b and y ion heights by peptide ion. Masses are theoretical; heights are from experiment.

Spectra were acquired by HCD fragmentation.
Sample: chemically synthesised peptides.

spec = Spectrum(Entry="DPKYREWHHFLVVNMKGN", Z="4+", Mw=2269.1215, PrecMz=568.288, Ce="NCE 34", ms2=[
    (133.061, 49, "y1"),
    (190.082, 21, "y2"),
    (213.087, 6, "b2"),
    (282.134, 3, "y5^2+"),
    (318.177, 95, "y3"),
    (331.668, 13, "y6^2+"),
    (341.182, 2, "b3"),
    (381.202, 5, "y7^2+"),
    (395.198, 3, "b6^2+"),
    (417.200, 40, "b9^3+"),
    (437.744, 2, "y8^2+"),
    (449.218, 56, "y4"),
    (466.223, 68, "b10^3+"),
    (488.238, 2, "b7^2+"),
    (494.587, 21, "y12^3+"),
    (503.918, 35, "b11^3+"),
    (504.245, 30, "b4"),
    (536.940, 8, "b12^3+"),
    (556.767, 35, "b8^2+"),
    (563.261, 100, "y5"),
    (569.963, 5, "b13^3+"),
    (579.808, 3, "y10^2+"),
    (625.297, 68, "b9^2+"),
    (643.990, 5, "y15^3+"),
    (648.338, 2, "y11^2+"),
    (662.329, 56, "y6"),
    (686.688, 5, "y16^3+"),
    (713.363, 3, "b17^3+"),
    (719.039, 3, "y17^3+"),
    (741.377, 6, "y12^2+"),
    (755.373, 29, "b11^2+"),
    (761.397, 24, "y7"),
    (804.907, 17, "b12^2+"),
    (854.441, 13, "b13^2+"),
    (874.482, 10, "y8"),
    (911.463, 3, "b14^2+"),
    (975.468, 2, "b7")
])

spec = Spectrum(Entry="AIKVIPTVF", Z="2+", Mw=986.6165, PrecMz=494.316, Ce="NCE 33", ms2=[
    (166.086, 100, "y1"),
    (185.128, 9, "b2"),
    (265.155, 22, "y2"),
    (311.718, 2, "b6^2+"),
    (313.223, 8, "b3"),
    (412.292, 44, "b4"),
    (463.255, 17, "y4"),
    (525.376, 67, "b5"),
    (723.476, 38, "b7"),
    (803.503, 3, "y7"),
    (822.545, 13, "b8")
])

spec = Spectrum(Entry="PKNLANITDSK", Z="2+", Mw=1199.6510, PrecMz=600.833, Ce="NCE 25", ms2=[
    (226.155, 64, "b2"),
    (234.145, 64, "y2"),
    (340.198, 14, "b3"),
    (349.172, 7, "y3"),
    (450.219, 14, "y4"),
    (453.282, 14, "b4"),
    (524.319, 14, "b5"),
    (552.306, 43, "y10^2+"),
    (677.346, 14, "y6"),
    (748.384, 36, "y7"),
    (751.446, 7, "b7"),
    (861.468, 21, "y8"),
    (967.521, 50, "b9"),
    (975.511, 100, "y9")
])

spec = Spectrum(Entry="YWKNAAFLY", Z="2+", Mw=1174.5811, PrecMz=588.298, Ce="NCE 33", ms2=[
    (182.081, 100, "y1"),
    (295.165, 57, "y2"),
    (350.150, 22, "b2"),
    (367.685, 8, "b6^2+"),
    (441.219, 4, "b7^2+"),
    (442.234, 2, "y3"),
    (478.245, 4, "b3"),
    (592.288, 7, "b4"),
    (663.325, 14, "b5"),
    (734.362, 41, "b6"),
    (826.446, 25, "y7"),
    (881.430, 70, "b7"),
    (994.515, 10, "b8"),
    (1012.525, 4, "y8")
])

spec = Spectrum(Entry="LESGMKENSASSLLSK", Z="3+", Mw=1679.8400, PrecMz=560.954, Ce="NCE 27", ms2=[
    (147.113, 3, "y1"),
    (234.145, 7, "y2"),
    (243.134, 29, "b2"),
    (330.166, 1, "b3"),
    (347.229, 3, "y3"),
    (460.313, 1, "y4"),
    (547.345, 3, "y5"),
    (582.317, 5, "y11^2+"),
    (634.377, 11, "y6"),
    (647.837, 2, "y12^2+"),
    (676.348, 8, "y13^2+"),
    (705.414, 5, "y7"),
    (719.864, 100, "y14^2+"),
    (775.365, 9, "b7"),
    (784.385, 21, "y15^2+"),
    (792.446, 2, "y8"),
    (906.489, 3, "y9"),
    (1035.532, 4, "y10")
])

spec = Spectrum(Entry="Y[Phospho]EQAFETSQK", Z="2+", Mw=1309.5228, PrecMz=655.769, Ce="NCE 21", ms2=[
    (147.113, 9, "y1"),
    (275.171, 6, "y2"),
    (362.203, 21, "y3"),
    (373.080, 58, "b2"),
    (463.251, 42, "y4"),
    (469.733, 28, "y8^2+"),
    (501.138, 47, "b3"),
    (534.254, 6, "y9^2+"),
    (572.175, 62, "b4"),
    (592.294, 77, "y5"),
    (719.244, 34, "b5"),
    (739.362, 98, "y6"),
    (810.399, 100, "y7"),
    (848.286, 19, "b6"),
    (938.458, 62, "y8"),
    (949.334, 9, "b7"),
    (1036.366, 2, "b8"),
    (1067.500, 2, "y9"),
    (1164.425, 5, "b9")
])

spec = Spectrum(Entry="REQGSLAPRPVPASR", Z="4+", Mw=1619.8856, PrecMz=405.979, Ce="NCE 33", ms2=[
    (175.119, 15, "y1"),
    (207.608, 4, "b3^2+"),
    (215.624, 9, "y4^2+"),
    (236.119, 1, "b4^2+"),
    (262.151, 5, "y2"),
    (279.635, 2, "b5^2+"),
    (286.151, 14, "b2"),
    (333.188, 13, "y3"),
    (391.735, 3, "y7^2+"),
    (414.210, 11, "b3"),
    (430.241, 28, "y4"),
    (440.262, 100, "y8^2+"),
    (471.231, 23, "b4"),
    (475.780, 70, "y9^2+"),
    (498.273, 4, "b9^2+"),
    (532.322, 42, "y10^2+"),
    (546.799, 1, "b10^2+"),
    (558.263, 32, "b5"),
    (575.838, 9, "y11^2+"),
    (596.333, 6, "b11^2+"),
    (604.349, 8, "y12^2+"),
    (626.362, 36, "y6"),
    (671.347, 19, "b6"),
    (742.384, 2, "b7")
])

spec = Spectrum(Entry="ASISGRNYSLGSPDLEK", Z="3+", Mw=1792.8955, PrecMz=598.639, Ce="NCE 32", ms2=[
    (147.113, 11, "y1"),
    (159.076, 13, "b2"),
    (276.155, 8, "y2"),
    (301.163, 6, "y5^2+"),
    (344.679, 2, "y6^2+"),
    (359.193, 3, "b4"),
    (389.239, 14, "y3"),
    (416.214, 2, "b5"),
    (425.214, 3, "b8^2+"),
    (468.730, 2, "b9^2+"),
    (504.266, 3, "y4"),
    (572.315, 2, "b6"),
    (601.319, 33, "y5"),
    (686.358, 5, "b7"),
    (688.351, 12, "y6"),
    (718.362, 23, "y13^2+"),
    (745.373, 57, "y7"),
    (761.878, 100, "y14^2+"),
    (818.420, 37, "y15^2+"),
    (849.421, 6, "b8"),
    (858.457, 19, "y8"),
    (861.936, 14, "y16^2+"),
    (936.453, 13, "b9"),
    (945.489, 8, "y9"),
    (1049.537, 2, "b10"),
    (1106.559, 1, "b11")
])

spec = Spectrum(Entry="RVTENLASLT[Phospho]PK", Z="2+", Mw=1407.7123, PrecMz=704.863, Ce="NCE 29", ms2=[
    (147.113, 7, "y1"),
    (244.166, 100, "y2"),
    (425.180, 6, "y3"),
    (486.267, 4, "b4"),
    (600.310, 3, "b5"),
    (625.296, 4, "y5"),
    (713.394, 6, "b6"),
    (784.431, 13, "b7"),
    (871.463, 8, "b8"),
    (984.547, 21, "b9"),
    (1165.561, 3, "b10")
])

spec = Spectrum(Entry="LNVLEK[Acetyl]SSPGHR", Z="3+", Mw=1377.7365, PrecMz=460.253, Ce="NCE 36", ms2=[
    (175.119, 38, "y1"),
    (228.134, 69, "b2"),
    (233.630, 14, "y4^2+"),
    (277.146, 2, "y5^2+"),
    (312.178, 8, "y2"),
    (327.203, 18, "b3"),
    (369.199, 19, "y3"),
    (405.714, 10, "y7^2+"),
    (466.252, 98, "y4"),
    (470.236, 2, "y8^2+"),
    (526.778, 5, "y9^2+"),
    (553.284, 42, "y5"),
    (640.316, 100, "y6"),
    (810.422, 47, "y7"),
    (939.464, 45, "y8"),
    (1052.548, 17, "y9")
])

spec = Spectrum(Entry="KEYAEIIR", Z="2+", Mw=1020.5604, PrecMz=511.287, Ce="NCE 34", ms2=[
    (175.119, 46, "y1"),
    (258.145, 8, "b2"),
    (288.203, 10, "y2"),
    (401.287, 15, "y3"),
    (421.208, 3, "b3"),
    (530.330, 17, "y4"),
    (601.367, 37, "y5"),
    (734.372, 5, "b6"),
    (764.430, 100, "y6"),
    (893.473, 76, "y7")
])

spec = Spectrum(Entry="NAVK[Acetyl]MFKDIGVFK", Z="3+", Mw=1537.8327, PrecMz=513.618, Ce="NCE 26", ms2=[
    (147.113, 7, "y1"),
    (186.087, 19, "b2"),
    (285.156, 7, "b3"),
    (294.181, 12, "y2"),
    (393.250, 2, "y3"),
    (403.742, 5, "y7^2+"),
    (450.271, 16, "y4"),
    (477.276, 7, "y8^2+"),
    (542.797, 11, "y9^2+"),
    (563.355, 10, "y5"),
    (627.849, 82, "y10^2+"),
    (677.384, 100, "y11^2+"),
    (678.382, 28, "y6"),
    (712.902, 32, "y12^2+"),
    (806.477, 3, "y7"),
    (953.545, 5, "y8"),
    (1084.586, 6, "y9")
])

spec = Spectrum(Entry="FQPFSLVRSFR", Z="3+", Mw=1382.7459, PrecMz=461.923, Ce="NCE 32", ms2=[
    (175.119, 3, "y1"),
    (276.134, 6, "b2"),
    (432.756, 5, "y7^2+"),
    (506.290, 9, "y8^2+"),
    (554.817, 100, "y9^2+")
])